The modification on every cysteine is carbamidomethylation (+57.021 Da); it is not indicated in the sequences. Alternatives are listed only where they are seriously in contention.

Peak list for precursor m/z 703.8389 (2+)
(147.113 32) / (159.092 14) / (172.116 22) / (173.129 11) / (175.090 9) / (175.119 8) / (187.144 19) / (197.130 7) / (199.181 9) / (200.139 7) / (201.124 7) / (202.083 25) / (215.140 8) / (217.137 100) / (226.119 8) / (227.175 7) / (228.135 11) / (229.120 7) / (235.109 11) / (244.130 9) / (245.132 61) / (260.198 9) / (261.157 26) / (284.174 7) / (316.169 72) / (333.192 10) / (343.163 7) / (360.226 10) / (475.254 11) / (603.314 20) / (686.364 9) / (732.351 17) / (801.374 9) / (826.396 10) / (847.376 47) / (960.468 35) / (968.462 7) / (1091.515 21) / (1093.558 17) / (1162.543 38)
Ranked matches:
- MLAMIDEGADVNK [0.99]
Modified residues: none | Precursor error: +3.6 ppm | Matched intensity: 67% | Cleavages seen: 10 of 12
Assigned peaks:
| m/z | ion |
|---|---|
| 147.113 | y(1) |
| 261.157 | y(2) |
| 360.226 | y(3) |
| 475.254 | y(4) |
| 603.314 | y(6) |
| 732.351 | y(7) |
| 847.376 | y(8) |
| 960.468 | y(9) |
| 1091.515 | y(10) |
| 1162.543 | y(11) |
| 245.132 | b(2) |
| 316.169 | b(3) |
| 244.130 | y(2)-NH3 |
| 217.137 | a(2) |
| 201.124 | internal ID-CO |
| 229.120 | internal ID |
| 343.163 | internal GADV |

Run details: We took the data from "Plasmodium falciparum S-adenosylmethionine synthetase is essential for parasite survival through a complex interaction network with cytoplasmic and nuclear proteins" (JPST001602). Conditions of this sample: organism: Plasmodium falciparum; strain: NF54; extract: streptavidin pull-down of biotinylated proteins; method: nanoLC-MS/MS Orbitrap Exploris 480 DDA positive mode. The proteins had been digested by trypsin. Fragmentation type: HCD.